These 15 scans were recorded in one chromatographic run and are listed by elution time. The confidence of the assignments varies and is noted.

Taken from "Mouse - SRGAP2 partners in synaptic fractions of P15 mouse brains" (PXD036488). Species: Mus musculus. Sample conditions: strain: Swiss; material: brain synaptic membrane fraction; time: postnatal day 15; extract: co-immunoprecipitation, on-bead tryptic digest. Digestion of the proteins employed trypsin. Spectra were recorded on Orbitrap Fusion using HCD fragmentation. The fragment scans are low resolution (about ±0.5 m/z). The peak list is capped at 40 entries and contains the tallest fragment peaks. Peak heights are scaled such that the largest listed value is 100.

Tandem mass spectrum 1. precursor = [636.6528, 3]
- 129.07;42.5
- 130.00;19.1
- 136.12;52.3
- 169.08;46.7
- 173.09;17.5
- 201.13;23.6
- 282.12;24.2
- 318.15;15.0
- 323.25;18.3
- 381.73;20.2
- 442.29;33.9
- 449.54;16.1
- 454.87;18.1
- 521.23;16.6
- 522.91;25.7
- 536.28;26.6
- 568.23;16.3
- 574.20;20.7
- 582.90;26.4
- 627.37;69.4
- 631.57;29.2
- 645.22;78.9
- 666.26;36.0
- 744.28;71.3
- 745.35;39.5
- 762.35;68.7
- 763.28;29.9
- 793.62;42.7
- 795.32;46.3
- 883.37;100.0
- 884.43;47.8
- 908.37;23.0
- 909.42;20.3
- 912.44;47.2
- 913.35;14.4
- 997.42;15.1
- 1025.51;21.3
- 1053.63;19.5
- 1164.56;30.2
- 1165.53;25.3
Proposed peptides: {"RSSDQAVPAIPTSNSYSK": "90%"}
Elemental formula: C80H130N24O30
Theoretical neutral mass: 1906.9385 Da
Precursor mass error: -1.0 ppm
Cleavages seen: 5 of 17
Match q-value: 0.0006
Taxon: Mus musculus
Matched peaks:
129.07	a1 or y1-H2O
136.12	Y immonium
323.25	b6²⁺
442.29	y8²⁺
574.20	b5
582.90	y11²⁺
645.22	b6
744.28	b7
745.35	b7 M+1
883.37	y8
884.43	y8 M+1
912.44	b9
913.35	b9 M+1
1025.51	b10
1164.56	y11
1165.53	y11 M+1

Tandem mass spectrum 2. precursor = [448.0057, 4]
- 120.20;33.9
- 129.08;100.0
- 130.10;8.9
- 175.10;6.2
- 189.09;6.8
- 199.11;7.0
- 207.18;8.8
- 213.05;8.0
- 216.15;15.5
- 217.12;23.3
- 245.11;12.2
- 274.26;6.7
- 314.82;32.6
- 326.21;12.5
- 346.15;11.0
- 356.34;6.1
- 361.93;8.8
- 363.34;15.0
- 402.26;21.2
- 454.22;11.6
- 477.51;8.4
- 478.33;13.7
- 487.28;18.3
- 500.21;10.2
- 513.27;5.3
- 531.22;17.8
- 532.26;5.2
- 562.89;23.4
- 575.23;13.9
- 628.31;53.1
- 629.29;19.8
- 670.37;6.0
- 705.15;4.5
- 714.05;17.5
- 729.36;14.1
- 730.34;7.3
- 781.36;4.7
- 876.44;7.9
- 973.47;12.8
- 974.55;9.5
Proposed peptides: {"FSKPDLKPFTPEVRK": "99%"}
Elemental formula: C84H133N21O22
Theoretical neutral mass: 1787.9934 Da
Precursor mass error: +0.2 ppm
Cleavages seen: 7 of 14
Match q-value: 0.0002
Taxon: Mus musculus
Matched peaks:
120.20	F immonium
129.08	y1-H2O
217.12	b2-H2O
314.82	y5²⁺
346.15	b3-NH3
402.26	y3
478.33	y8-H2O²⁺
487.28	y8²⁺
513.27	y4-H2O
531.22	y4 or b9²⁺
575.23	b5
628.31	y5
629.29	y5 M+1
670.37	b6-H2O
714.05	y12²⁺
729.36	y6
730.34	y6 M+1
876.44	y7
973.47	y8
974.55	y8 M+1

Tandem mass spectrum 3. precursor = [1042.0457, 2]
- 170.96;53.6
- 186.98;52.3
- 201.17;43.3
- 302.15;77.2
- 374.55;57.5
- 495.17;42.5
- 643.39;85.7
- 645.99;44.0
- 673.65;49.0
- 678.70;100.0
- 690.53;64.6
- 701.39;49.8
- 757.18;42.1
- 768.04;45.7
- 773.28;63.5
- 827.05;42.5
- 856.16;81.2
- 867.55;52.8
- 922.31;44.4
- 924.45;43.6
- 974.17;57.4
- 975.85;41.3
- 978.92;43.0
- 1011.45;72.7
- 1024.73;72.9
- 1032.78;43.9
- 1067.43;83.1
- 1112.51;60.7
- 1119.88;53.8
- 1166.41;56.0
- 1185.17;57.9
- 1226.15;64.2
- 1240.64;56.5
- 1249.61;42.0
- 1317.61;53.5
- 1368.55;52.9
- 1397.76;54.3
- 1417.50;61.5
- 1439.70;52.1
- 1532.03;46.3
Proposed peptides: {"SETLVNAQQTPLGTPKENR": "90%"}
Elemental formula: C87H147N27O32
Theoretical neutral mass: 2082.0705 Da
Precursor mass error: +3.0 ppm
Cleavages seen: 7 of 18
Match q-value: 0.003
Taxon: Mus musculus
Matched peaks:
643.39	y5
827.05	y15²⁺
1011.45	y9
1032.78	parent-H2O²⁺
1112.51	y10
1240.64	y11
1368.55	y12
1439.70	y13

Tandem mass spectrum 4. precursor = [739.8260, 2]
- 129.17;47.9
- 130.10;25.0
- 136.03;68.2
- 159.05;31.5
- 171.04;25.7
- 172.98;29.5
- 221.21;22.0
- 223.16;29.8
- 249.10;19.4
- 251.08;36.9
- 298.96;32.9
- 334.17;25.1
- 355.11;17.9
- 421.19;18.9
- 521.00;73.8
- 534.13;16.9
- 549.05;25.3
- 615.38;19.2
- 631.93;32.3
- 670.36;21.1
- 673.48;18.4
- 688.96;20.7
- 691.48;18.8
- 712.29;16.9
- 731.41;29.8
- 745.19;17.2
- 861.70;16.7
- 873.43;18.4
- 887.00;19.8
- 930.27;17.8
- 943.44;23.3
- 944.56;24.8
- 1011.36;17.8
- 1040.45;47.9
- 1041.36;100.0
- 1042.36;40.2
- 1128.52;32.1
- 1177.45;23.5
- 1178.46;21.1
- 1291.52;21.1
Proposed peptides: {"YSTSPASSDYSWK": "90%"}
Elemental formula: C66H91N15O24
Theoretical neutral mass: 1477.6361 Da
Precursor mass error: +0.9 ppm
Cleavages seen: 3 of 12
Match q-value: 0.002
Taxon: Mus musculus
Matched peaks:
129.17	y1-H2O
159.05	W immonium
223.16	a2
251.08	b2
334.17	b3-H2O
421.19	b4-H2O
521.00	y9²⁺
943.44	y8
1040.45	y9
1041.36	b10-H2O
1042.36	b10-H2O M+1
1128.52	b11-H2O

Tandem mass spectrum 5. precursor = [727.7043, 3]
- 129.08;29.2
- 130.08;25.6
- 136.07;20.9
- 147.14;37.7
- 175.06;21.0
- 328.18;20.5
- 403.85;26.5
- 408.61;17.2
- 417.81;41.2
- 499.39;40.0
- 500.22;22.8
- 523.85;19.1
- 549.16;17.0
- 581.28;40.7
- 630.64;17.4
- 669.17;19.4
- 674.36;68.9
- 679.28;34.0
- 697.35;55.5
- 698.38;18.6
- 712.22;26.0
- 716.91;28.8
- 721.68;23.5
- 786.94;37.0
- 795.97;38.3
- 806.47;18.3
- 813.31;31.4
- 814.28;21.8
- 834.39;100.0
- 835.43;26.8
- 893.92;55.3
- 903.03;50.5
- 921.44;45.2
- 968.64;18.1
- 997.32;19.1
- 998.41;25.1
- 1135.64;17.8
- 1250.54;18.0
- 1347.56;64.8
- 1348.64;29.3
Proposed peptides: {"GRVSVPTHPDDVGDASLTMVK": "99%"}
Elemental formula: C92H153N27O32S
Theoretical neutral mass: 2180.0896 Da
Precursor mass error: +0.7 ppm
Cleavages seen: 12 of 20
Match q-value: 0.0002
Taxon: Mus musculus
Matched peaks:
129.08	y1-H2O
147.14	y1
417.81	b8²⁺
499.39	b5
523.85	b10²⁺
581.28	b11²⁺
630.64	b12²⁺
674.36	y13²⁺
679.28	b20³⁺ or b7-H2O
697.35	b7
698.38	b7 M+1
716.91	b14²⁺
721.68	parent-H2O³⁺
786.94	b16-H2O²⁺
795.97	b16²⁺
806.47	a8
834.39	b8
835.43	b8 M+1
893.92	b18-H2O²⁺
903.03	b18²⁺
921.44	y9
968.64	b19²⁺
1135.64	y11
1250.54	y12
1347.56	y13
1348.64	y13 M+1

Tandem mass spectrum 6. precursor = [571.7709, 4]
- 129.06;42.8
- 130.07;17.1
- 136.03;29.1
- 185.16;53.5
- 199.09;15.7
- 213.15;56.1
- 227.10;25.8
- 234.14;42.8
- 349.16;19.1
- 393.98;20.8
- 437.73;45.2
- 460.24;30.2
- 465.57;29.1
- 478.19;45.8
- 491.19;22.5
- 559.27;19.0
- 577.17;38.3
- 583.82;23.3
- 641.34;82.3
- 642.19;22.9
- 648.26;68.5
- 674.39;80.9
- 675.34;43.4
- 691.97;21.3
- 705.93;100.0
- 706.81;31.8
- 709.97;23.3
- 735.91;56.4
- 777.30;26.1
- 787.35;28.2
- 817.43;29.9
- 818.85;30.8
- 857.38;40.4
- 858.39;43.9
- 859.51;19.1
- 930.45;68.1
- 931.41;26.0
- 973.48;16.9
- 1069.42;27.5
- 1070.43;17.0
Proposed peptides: {"KLLDRFDYDDEPEAVEDSK": "99%"}
Elemental formula: C99H150N24O38
Theoretical neutral mass: 2283.0543 Da
Precursor mass error: +0.1 ppm
Cleavages seen: 9 of 18
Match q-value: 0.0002
Taxon: Mus musculus
Matched peaks:
129.06	y1-H2O
136.03	Y immonium
234.14	y2
349.16	y3
437.73	y8²⁺
478.19	y4
559.27	y5-H2O
577.17	y5
583.82	b9²⁺
641.34	b10²⁺
648.26	y6
705.93	b11²⁺
777.30	y7
818.85	b13²⁺
857.38	y8-NH3
1069.42	b18²⁺ or y18-H2O²⁺

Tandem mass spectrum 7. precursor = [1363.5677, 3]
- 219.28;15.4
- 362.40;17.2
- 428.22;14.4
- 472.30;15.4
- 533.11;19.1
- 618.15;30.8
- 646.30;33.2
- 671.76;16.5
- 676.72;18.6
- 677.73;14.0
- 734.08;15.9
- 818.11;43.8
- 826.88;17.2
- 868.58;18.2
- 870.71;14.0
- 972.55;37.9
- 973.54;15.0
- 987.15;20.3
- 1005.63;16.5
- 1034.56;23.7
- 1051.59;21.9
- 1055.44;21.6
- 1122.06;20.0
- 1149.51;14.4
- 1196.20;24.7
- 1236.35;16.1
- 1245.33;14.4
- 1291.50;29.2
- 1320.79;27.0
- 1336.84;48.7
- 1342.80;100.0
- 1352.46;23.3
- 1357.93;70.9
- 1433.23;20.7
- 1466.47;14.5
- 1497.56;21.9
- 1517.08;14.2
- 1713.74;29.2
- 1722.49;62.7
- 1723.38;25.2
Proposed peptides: {"M(+15.99)AGQEIPEEGREVEEFSEEEDADDSDDSEAEKQSQK": "90%"}
Elemental formula: C163H250N44O77S
Theoretical neutral mass: 4087.6720 Da
Precursor mass error: +2.3 ppm
Cleavages seen: 11 of 35
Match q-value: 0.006
Taxon: Mus musculus
Matched peaks:
219.28	b2
362.40	y3
472.30	y4-H2O
533.11	b5
618.15	y5
646.30	b6
676.72	y12²⁺
734.08	y13²⁺
818.11	y7
826.88	y15²⁺
1034.56	y9
1149.51	y10
1357.93	parent-H2O³⁺
1466.47	y13
1722.49	y30²⁺

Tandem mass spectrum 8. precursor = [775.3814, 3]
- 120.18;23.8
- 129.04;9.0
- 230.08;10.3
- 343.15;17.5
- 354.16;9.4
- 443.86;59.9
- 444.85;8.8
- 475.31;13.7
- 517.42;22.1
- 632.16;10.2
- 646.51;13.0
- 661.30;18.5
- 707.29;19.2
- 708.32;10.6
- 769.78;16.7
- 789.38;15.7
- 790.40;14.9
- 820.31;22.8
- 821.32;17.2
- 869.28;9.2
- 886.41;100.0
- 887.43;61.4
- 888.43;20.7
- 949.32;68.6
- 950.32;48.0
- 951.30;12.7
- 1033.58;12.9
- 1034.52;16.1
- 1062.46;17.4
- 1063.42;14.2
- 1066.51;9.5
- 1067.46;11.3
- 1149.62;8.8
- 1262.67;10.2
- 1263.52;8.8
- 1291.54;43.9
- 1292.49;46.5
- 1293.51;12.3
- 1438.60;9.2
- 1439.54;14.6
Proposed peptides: {"RYEEELEINDFPQTARWK": "90%"}
Elemental formula: C104H154N28O33
Theoretical neutral mass: 2323.1233 Da
Precursor mass error: -0.4 ppm
Cleavages seen: 8 of 17
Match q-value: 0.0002
Taxon: Mus musculus
Matched peaks:
120.18	F immonium
129.04	a1 or y1-H2O
354.16	b5²⁺
443.86	y7²⁺
475.31	b7²⁺
517.42	y8²⁺
632.16	y10²⁺
646.51	b10²⁺
661.30	y5
707.29	b5
708.32	b5 M+1
789.38	y6
820.31	b6
886.41	y7
887.43	y7 M+1
949.32	b7
950.32	b7 M+1
1033.58	y8
1034.52	a8
1062.46	b8
1063.42	b8 M+1
1262.67	y10
1263.52	y10 M+1
1291.54	b10
1438.60	b11

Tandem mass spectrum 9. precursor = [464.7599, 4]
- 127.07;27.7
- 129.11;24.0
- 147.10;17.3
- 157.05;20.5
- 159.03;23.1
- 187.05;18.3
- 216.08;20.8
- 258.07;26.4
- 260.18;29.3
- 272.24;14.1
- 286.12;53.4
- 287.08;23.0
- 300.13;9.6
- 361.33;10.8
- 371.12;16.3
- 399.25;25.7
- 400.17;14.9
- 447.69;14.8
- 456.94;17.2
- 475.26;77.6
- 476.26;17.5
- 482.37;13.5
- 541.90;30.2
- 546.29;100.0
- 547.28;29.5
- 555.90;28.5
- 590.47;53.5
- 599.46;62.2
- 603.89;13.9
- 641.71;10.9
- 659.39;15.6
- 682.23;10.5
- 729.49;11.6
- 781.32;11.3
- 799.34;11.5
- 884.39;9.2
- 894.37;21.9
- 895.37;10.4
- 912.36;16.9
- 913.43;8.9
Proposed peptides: {"VWLVHRDGFSLASQLK": "99%"}
Elemental formula: C86H134N24O22
Theoretical neutral mass: 1855.0105 Da
Precursor mass error: +0.0 ppm
Cleavages seen: 9 of 15
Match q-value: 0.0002
Taxon: Mus musculus
Matched peaks:
129.11	y1-H2O
147.10	y1
159.03	W immonium
258.07	a2
260.18	y2
286.12	b2
399.25	b3
447.69	y8²⁺ or y12-H2O³⁺
475.26	y4
476.26	y4 M+1
482.37	b8²⁺
546.29	y5
547.28	y5 M+1
555.90	b9²⁺
590.47	b10-H2O²⁺
599.46	b10²⁺
659.39	y6
729.49	y13²⁺

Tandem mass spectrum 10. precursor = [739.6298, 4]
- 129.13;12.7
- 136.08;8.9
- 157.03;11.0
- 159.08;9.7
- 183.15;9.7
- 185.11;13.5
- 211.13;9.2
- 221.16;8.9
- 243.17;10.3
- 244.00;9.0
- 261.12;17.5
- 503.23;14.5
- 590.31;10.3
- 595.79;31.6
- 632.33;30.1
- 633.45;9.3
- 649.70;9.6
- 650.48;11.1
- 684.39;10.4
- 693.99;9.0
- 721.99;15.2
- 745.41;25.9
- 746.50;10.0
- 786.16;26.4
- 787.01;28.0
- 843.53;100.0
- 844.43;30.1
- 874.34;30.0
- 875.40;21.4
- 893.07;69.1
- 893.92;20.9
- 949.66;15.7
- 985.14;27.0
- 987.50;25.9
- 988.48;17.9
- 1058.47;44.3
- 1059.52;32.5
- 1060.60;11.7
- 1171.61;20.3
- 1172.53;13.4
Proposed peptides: {"KSQESHISNSVTSGENVIAIELELENK": "90%"}
Elemental formula: C124H207N35O48
Theoretical neutral mass: 2954.4833 Da
Precursor mass error: +2.3 ppm
Cleavages seen: 11 of 26
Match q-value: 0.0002
Taxon: Mus musculus
Matched peaks:
129.13	y1-H2O
243.17	y2-H2O or y4-H2O²⁺
261.12	y2
503.23	y4
595.79	b17³⁺
632.33	y5
633.45	y5 M+1
649.70	b12²⁺
684.39	b13-H2O²⁺
721.99	b14²⁺
745.41	y6
746.50	y6 M+1
786.16	y14²⁺ or b15²⁺
843.53	b16²⁺
874.34	y7
875.40	y7 M+1
893.07	b17²⁺
949.66	b18²⁺
985.14	b19²⁺
987.50	y8
988.48	y8 M+1
1058.47	y9
1059.52	y9 M+1
1171.61	y10
1172.53	y10 M+1

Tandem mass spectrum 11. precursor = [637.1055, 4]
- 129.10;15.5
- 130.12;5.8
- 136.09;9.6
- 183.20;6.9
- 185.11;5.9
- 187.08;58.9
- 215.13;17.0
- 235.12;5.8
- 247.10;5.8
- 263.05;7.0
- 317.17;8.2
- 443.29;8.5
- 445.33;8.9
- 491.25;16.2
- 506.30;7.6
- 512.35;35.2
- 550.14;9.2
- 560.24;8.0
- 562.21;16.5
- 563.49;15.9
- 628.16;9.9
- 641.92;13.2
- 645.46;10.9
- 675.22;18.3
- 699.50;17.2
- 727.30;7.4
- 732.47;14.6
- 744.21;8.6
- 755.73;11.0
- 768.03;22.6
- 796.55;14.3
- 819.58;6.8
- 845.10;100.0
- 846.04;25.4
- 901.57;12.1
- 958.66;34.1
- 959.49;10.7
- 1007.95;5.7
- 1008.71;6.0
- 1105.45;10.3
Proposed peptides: {"TLSDNVNLPQGVRTIYTIDGLKK": "90%"}
Elemental formula: C112H189N31O36
Theoretical neutral mass: 2544.3912 Da
Precursor mass error: +0.7 ppm
Cleavages seen: 8 of 22
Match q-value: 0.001
Taxon: Mus musculus
Matched peaks:
129.10	y1-H2O
136.09	Y immonium
187.08	a2
215.13	b2
445.33	y4
560.24	y5
645.46	y11-H2O²⁺
727.30	b7-NH3
732.47	y13²⁺
744.21	b7
845.10	y15²⁺
901.57	y16²⁺
958.66	y17²⁺
1007.95	y18²⁺

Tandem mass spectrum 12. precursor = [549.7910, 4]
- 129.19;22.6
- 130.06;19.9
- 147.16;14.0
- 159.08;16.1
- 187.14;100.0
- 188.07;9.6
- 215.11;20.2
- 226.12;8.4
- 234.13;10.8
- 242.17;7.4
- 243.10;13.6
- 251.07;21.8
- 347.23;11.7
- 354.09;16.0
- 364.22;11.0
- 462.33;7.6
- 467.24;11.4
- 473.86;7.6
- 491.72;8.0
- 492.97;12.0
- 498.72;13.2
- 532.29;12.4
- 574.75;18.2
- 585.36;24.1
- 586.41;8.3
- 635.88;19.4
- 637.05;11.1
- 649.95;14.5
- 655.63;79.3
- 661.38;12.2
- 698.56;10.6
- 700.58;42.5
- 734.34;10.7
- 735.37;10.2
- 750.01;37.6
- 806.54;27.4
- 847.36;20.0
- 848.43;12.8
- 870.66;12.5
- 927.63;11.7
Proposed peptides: {"TLQNQLVELRSHWEDLSK": "99%"}
Elemental formula: C96H154N28O31
Theoretical neutral mass: 2195.1335 Da
Precursor mass error: +0.6 ppm
Cleavages seen: 12 of 17
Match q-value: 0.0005
Taxon: Mus musculus
Matched peaks:
129.19	y1-H2O
147.16	y1
159.08	W immonium
187.14	a2
215.11	b2
234.13	y2
347.23	y3
462.33	y4
473.86	b12³⁺
585.36	b5
586.41	b5 M+1
635.88	y10²⁺
698.56	b6
700.58	y11²⁺
750.01	y12²⁺
806.54	y13²⁺
870.66	y14²⁺
927.63	y15²⁺

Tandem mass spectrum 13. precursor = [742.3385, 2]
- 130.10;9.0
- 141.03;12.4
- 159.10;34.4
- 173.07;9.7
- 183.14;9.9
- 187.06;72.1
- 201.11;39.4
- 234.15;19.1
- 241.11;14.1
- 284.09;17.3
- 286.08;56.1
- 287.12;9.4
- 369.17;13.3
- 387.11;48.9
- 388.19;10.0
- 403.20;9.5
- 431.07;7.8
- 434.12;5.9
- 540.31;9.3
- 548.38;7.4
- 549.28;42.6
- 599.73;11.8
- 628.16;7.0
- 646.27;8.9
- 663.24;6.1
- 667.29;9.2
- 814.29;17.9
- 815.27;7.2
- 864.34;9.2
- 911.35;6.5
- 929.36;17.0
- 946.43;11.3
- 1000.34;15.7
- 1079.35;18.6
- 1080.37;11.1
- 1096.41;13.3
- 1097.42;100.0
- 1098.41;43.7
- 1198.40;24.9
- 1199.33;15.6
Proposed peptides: {"EVCNCPPLSGPDPR": "70%"}
Matched peaks:
201.11	a2
369.17	y3-H2O
387.11	y3
388.19	y3 M+1
549.28	b5
646.27	b6
1000.34	b10
1079.35	b11-H2O
1097.42	b11
1098.41	b11 M+1

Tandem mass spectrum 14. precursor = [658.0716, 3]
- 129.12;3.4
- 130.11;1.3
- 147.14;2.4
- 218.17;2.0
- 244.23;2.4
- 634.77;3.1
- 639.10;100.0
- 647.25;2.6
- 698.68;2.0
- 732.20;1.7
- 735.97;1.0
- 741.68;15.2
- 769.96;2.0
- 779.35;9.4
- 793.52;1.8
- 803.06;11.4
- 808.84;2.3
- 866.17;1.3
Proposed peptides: {"KLFLVQLQEKALFAVPK": "90%"}
Elemental formula: C96H158N22O22
Theoretical neutral mass: 1971.1921 Da
Precursor mass error: +0.4 ppm
Cleavages seen: 2 of 16
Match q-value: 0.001
Taxon: Mus musculus
Matched peaks:
129.12	y1-H2O
147.14	y1
244.23	y2

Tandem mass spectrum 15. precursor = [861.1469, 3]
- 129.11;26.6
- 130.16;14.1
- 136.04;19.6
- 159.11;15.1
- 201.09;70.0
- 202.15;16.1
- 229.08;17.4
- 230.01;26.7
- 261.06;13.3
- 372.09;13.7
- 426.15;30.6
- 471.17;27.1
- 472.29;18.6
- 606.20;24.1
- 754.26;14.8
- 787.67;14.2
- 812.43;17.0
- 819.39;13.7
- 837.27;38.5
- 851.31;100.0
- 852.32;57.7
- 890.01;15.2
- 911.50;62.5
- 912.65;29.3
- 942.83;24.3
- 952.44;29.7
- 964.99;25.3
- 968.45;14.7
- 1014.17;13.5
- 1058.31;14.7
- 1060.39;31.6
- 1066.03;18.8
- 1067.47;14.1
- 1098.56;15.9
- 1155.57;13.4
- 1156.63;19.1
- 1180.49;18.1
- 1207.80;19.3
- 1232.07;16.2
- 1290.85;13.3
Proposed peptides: {"KETLVQLVPFFVDITPPGEPLNK": "99%"}
Elemental formula: C122H193N27O34
Theoretical neutral mass: 2580.4203 Da
Precursor mass error: -0.6 ppm
Cleavages seen: 10 of 22
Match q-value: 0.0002
Taxon: Mus musculus
Matched peaks:
129.11	y1-H2O
230.01	a2
261.06	y2
426.15	y8²⁺
471.17	y4
754.26	y7
787.67	y14²⁺
812.43	b7
851.31	y8
852.32	y8 M+1
911.50	b8
912.65	b8 M+1
952.44	y9
1155.57	b10
1180.49	y11